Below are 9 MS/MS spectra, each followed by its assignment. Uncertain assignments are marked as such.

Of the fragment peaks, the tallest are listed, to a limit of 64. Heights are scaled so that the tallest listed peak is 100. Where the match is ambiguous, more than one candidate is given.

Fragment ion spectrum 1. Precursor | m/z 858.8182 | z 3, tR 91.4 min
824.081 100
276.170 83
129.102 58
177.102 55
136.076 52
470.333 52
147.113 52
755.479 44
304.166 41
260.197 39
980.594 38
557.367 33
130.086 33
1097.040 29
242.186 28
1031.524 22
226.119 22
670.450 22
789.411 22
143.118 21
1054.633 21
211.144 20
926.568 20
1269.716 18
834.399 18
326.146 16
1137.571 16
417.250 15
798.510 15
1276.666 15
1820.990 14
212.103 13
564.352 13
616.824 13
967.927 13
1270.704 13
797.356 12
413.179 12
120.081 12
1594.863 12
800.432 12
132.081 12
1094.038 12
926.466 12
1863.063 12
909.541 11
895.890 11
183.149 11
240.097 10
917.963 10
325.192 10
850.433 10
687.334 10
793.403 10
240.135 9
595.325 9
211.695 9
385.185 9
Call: (+57.02)-FVLKPIPQPNNSQQQQLSPLIK [0.75]
Ion assignments:
120.081 Imm-F
129.102 y1-H2O
130.086 y1-NH3
147.113 y1
177.102 a1
183.149 PI-CO internal
211.144 PI internal
212.103 PN internal
226.119 PQ internal
242.186 y2-H2O
260.197 y2
276.170 a2
304.166 b2
326.146 PNN internal
385.185 QQQ internal
413.179 PNNS internal
417.250 b3
470.333 y4
557.367 y5
670.450 y6
755.479 b6
789.411 y14-NH3 2+
798.510 y7
909.541 y8-NH3
926.568 y8
980.594 b8
1054.633 y9
1269.716 y11
1594.863 y14

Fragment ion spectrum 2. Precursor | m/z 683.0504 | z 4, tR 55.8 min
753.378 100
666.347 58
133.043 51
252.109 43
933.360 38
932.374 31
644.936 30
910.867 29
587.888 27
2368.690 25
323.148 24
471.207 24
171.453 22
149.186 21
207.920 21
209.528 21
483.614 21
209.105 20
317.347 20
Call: (+43.01)-AHAHSHSLFHC(+57.02)TC(+57.02)C(+57.02)NLSYENIK [0.35]
Ion assignments:
133.043 Imm-C(cam)
209.105 HA internal
252.109 b2
323.148 b3
666.347 y5
753.378 y6
932.374 b15 2+

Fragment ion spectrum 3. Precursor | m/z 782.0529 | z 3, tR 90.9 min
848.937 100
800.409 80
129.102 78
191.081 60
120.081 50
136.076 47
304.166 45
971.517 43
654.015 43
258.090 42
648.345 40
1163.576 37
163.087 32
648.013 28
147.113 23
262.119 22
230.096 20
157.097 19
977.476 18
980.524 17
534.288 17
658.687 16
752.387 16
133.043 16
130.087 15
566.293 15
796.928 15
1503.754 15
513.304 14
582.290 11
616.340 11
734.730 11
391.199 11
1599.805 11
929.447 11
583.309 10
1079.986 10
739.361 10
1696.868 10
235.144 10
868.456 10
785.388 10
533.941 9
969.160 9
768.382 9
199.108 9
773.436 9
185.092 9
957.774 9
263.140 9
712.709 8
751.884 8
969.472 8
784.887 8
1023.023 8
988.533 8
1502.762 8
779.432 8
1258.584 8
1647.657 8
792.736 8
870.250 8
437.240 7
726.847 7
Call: (+43.01)-FLSPC(+57.02)PPPIEPGSNYGRDAVK [0.40]
Ion assignments:
120.081 Imm-F
129.102 y1-H2O
130.087 y1-NH3
133.043 Imm-C(cam)
136.076 Imm-Y
147.113 y1
157.097 SP-CO internal
163.087 a1
185.092 SP internal
191.081 b1
230.096 PC(+57.02)-CO internal
258.090 PC(+57.02) internal
304.166 b2
391.199 b3
437.240 PPIE internal
582.290 y11 2+
751.884 y14 2+
800.409 y15 2+
848.937 y16 2+
977.476 y18 2+
1163.576 y11
1502.762 y14
1599.805 y15
1696.868 y16

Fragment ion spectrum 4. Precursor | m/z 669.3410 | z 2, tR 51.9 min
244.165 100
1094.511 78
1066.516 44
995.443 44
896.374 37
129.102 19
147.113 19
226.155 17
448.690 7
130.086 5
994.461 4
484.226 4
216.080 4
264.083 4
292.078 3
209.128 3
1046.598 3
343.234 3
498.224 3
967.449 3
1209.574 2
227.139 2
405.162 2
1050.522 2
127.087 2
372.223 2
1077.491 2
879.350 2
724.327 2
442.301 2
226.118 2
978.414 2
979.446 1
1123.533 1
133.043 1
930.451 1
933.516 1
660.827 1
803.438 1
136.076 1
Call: C(+57.02)MLYRGDVVPK [0.98]
Formula: C58H96N16O16S2
Calculated mass: 1336.6632 Da
Precursor mass error: +3.2 ppm
Intensity explained: 93%
Specificity: one end was not made by the enzyme
Ion assignments:
129.102 y1-H2O
130.086 y1-NH3
133.043 a1
136.076 Imm-Y
147.113 y1
226.155 y2-H2O
227.139 y2-NH3
244.165 y2
264.083 a2
292.078 b2
343.234 y3
405.162 b3
442.301 y4
448.690 b7 2+
498.224 b8 2+
660.827 prec-NH3 2+
724.327 b5
879.350 b7-NH3
896.374 b7
933.516 y8
967.449 a8
978.414 b8-NH3
995.443 b8
1046.598 y9
1066.516 a9
1077.491 b9-NH3
1094.511 b9

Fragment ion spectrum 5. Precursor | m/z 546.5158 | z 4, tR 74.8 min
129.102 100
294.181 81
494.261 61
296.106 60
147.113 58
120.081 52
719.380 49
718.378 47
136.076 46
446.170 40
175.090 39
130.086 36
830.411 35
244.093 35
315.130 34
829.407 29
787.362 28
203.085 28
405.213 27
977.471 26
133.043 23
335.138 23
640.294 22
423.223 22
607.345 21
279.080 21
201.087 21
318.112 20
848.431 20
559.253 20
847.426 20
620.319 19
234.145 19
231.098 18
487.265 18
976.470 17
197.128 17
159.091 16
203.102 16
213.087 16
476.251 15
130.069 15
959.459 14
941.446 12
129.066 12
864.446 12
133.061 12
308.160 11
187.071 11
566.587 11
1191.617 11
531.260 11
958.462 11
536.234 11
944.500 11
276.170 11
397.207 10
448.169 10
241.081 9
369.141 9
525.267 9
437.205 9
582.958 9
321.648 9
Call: C(+57.02)YLNRFINADKFDQYSK via the M+1 peak [0.90]
Formula: C98H144N26O29S
Calculated mass: 2181.0313 Da
Intensity explained: 31%
Ion assignments:
120.081 Imm-F
129.102 y1-H2O
130.086 y1-NH3
133.043 a1
136.076 Imm-Y
147.113 y1
234.145 y2
296.106 a2
397.207 y3
525.267 y4
620.319 y15 3+
640.294 y5
787.362 y6

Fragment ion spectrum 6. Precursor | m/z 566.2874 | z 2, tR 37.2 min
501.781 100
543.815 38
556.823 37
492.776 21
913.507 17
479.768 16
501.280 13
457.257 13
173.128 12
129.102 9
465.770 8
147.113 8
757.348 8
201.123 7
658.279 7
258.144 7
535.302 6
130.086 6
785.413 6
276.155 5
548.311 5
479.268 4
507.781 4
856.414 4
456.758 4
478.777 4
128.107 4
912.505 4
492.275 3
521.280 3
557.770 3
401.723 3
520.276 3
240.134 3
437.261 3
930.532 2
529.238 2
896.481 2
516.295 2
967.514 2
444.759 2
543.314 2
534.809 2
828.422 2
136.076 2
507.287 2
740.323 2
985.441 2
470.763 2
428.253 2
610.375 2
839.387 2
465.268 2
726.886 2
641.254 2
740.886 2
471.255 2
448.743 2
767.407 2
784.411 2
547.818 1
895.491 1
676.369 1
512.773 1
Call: (+43.01)-RDVDEVVEK [0.45]
Ion assignments:
129.102 y1-H2O
130.086 y1-NH3
147.113 y1
258.144 y2-H2O
276.155 y2
529.238 b4
557.770 prec-NH3 2+
641.254 b5-NH3
658.279 b5
740.323 b6-NH3
757.348 b6
828.422 a7
839.387 b7-NH3
856.414 b7

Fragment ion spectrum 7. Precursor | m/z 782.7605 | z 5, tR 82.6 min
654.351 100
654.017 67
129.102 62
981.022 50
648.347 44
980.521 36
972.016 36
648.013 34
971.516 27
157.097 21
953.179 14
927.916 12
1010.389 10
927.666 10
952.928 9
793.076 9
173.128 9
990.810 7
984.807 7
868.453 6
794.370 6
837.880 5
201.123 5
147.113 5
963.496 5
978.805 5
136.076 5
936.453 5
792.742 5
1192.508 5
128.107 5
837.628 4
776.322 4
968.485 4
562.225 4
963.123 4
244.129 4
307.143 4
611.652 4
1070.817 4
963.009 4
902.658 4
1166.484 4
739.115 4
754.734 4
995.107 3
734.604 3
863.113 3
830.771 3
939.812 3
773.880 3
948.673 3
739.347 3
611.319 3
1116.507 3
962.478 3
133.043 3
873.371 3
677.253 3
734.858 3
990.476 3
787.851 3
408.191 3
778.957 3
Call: VTTC(+57.02)VHNLFGGQRWVDQYGDMHITC(+57.02)HGTDITC(+57.02)K via the M+3 peak [0.50]; alternatively VTTC(+57.02)VHN(+0.98)LFGGQRWVDQYGDMHITC(+57.02)HGTDITC(+57.02)K via the M+2 peak [0.05]
Ion assignments (first sequence):
129.102 y1-H2O
133.043 Imm-C(cam)
136.076 Imm-Y
147.113 y1
173.128 a2
201.123 b2
307.143 y2
408.191 y3
794.370 y7
873.371 y15 2+
1192.508 y10

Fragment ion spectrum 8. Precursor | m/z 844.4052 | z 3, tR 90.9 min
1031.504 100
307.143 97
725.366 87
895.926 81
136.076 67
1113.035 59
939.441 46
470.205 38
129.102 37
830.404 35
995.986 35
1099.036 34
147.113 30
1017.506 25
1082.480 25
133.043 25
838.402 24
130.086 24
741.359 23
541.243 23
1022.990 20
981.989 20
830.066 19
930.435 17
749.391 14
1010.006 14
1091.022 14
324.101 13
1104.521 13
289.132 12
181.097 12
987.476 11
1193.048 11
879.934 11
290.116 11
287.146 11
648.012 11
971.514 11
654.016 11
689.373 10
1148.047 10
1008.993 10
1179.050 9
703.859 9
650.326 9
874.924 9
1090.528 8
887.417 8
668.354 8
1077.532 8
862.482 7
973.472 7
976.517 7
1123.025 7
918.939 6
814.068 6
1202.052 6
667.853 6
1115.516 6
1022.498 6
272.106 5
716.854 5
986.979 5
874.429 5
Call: not identified

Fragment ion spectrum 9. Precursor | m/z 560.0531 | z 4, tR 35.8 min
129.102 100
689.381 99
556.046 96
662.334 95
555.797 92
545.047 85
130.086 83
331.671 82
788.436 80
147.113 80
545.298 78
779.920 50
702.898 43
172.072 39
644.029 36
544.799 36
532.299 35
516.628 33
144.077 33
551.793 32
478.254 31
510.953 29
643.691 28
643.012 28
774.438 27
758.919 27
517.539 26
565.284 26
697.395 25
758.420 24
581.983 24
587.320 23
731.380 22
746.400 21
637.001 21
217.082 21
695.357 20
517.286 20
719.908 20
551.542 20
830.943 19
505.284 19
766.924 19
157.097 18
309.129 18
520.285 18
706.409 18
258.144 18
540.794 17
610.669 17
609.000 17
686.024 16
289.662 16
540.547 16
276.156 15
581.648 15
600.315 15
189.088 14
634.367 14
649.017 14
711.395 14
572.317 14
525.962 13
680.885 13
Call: (+57.02)-QHVRPAPPRLQTHPSTTEK [0.25]; alternatively QH(+57.02)VRPAPPRLQTHPSTTEK [0.10]
Ion assignments (first sequence):
129.102 y1-H2O
130.086 y1-NH3
147.113 y1
258.144 y2-H2O
276.156 y2
289.662 b4 2+
331.671 y6 2+
478.254 y4
525.962 b13 3+
555.797 prec-NH3 4+
556.046 prec-NH3 4+ 13C
565.284 y5
587.320 b15 3+
662.334 y6
711.395 b12-NH3 2+
719.908 b12 2+
746.400 b6
779.920 b13-NH3 2+
788.436 b13 2+

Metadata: The biological material was derived from Trichoplusia ni. Conditions of this sample: strain: High Five cells; material: purified recombinant human UBR4/KCMF1/CALM1 complex with copurified insect proteins; extract: HisTrap affinity and size-exclusion purification. Protein cleavage by trypsin. The peptide ions were fragmented by HCD; the mass spectrometer was Orbitrap Exploris 480.